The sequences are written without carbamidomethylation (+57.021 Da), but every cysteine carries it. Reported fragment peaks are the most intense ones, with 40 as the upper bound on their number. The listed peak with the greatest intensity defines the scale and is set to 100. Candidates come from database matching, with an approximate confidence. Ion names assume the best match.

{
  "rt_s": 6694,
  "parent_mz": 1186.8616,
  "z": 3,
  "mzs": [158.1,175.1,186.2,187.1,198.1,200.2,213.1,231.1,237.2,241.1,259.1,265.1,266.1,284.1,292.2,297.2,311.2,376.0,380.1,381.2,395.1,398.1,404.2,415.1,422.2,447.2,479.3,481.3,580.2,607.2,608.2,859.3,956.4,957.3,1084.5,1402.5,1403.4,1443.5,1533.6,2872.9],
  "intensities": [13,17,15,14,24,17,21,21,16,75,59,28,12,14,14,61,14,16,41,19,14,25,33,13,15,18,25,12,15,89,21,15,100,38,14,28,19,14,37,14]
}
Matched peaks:
956.4  y8
607.2  y5
241.1  b3-H2O
259.1  b3
957.3  y8 isotope
1533.6  y13
404.2  b4-H2O
1402.5  y12
231.1  a3
608.2  y5 isotope
1403.4  y12 isotope
447.2  y4
175.1  y1
422.2  b4
859.3  y7
1084.5  y9
158.1  b2 or y1-NH3
Proposed peptide: (carb)-GGTYTPAQTVTLGDETYQVMSACKPHDCGSQR [tentative, 40%]; else another sequence or form [tentative, 60%]
Precursor neutral mass: 3557.563 Da

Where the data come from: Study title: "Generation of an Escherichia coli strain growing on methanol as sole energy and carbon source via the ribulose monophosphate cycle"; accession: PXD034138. Derived from Escherichia coli. The sample: material: cells. Enzyme: trypsin. The instrument in this experiment was Orbitrap Fusion Lumos. Fragments were measured at unit resolution, so match them within 0.5 m/z.